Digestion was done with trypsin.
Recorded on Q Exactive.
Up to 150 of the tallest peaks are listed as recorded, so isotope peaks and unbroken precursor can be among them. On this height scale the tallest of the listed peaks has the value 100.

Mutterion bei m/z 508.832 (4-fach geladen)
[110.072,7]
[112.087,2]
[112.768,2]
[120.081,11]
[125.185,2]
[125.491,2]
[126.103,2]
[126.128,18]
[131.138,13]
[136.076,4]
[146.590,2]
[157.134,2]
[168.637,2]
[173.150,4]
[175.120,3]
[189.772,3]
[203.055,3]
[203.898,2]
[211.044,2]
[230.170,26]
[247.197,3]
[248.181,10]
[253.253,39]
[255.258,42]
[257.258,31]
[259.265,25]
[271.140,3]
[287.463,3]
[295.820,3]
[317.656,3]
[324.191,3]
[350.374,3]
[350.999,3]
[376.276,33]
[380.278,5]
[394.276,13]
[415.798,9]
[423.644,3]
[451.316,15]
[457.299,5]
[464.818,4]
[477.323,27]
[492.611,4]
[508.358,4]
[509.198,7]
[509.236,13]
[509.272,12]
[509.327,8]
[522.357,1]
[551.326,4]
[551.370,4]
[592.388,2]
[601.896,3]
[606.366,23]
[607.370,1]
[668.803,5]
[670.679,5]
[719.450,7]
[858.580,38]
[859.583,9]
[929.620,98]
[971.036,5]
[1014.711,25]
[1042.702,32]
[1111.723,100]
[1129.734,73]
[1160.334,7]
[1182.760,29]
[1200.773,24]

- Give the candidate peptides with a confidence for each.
  * [+229.1629]-K[+229.1629]LSAAISAIIETK[+229.1629] - 0.99

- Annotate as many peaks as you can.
  tag reporter at 126.13, tag reporter at 131.14, whole tag at 230.17, y1 at 376.28, b3^2 at 394.28, y2 at 477.32, y3 at 606.37, y3 M+1 at 607.37, y4 at 719.45, b4 at 858.58, b4 M+1 at 859.58, b5 at 929.62, a6 at 1014.71, b6 at 1042.70, b7-18 at 1111.72, b7 at 1129.73, b8-18 at 1182.76, b8 at 1200.77